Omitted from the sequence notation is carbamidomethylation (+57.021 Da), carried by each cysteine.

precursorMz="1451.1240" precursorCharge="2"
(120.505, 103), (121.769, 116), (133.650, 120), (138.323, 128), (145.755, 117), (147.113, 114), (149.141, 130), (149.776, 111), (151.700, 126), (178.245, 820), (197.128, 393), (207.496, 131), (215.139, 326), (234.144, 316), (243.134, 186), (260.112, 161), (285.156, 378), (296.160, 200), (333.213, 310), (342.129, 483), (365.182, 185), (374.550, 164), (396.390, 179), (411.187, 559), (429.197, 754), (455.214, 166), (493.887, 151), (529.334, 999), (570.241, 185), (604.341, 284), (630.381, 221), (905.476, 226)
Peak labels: 147.113 = y1, 197.128 = PV internal, 215.139 = a2, 234.144 = y2, 243.134 = b2, 296.160 = b3-H2O, 333.213 = y3, 342.129 = PED internal, 411.187 = b4-H2O, 429.197 = b4, 455.214 = DIPE internal, 529.334 = y5, 570.241 = PEDID internal, 630.381 = y6, 905.476 = y8
Shortlist:
1. EIADIPEDIDM[+15.9949]DFDDMDM[+15.9949]QTPVVSK	0.50
2. EIADIPEDIDMDFDDM[+15.9949]DM[+15.9949]QTPVVSK	0.40

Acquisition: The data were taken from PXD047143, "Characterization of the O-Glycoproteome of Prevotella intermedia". The sample analysed here came from Prevotella intermedia ATCC 25611 = DSM 20706. The sample: strain: ATCC 25611. Enzymatic digestion was performed using trypsin. Run on Orbitrap Fusion Lumos.